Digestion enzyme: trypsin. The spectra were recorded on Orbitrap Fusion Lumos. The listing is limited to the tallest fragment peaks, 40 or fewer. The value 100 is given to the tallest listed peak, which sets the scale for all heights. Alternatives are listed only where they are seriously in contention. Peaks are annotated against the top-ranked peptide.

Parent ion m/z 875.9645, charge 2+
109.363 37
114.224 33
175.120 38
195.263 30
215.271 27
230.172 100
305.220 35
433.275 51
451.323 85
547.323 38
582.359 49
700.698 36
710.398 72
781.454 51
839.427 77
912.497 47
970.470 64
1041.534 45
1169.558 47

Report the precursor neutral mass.
Mass (neutral) 1749.914 Da, computed as (m/z − 1.00728) × 2.

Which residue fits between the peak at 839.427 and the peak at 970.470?
Difference 131.043, in line with methionine (M) (residue mass 131.040).

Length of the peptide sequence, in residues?
The peptide has 9 residues.

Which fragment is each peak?
451.323: y1
582.359: y2
781.454: y4
912.497: y5
1041.534: y6
433.275: b1
547.323: b2
839.427: b4
970.470: b5
1169.558: b7

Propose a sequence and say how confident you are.
[+304.2071]-QNYEMAQMK[+304.2071]
Est. probability: 99%
Alternatives: none close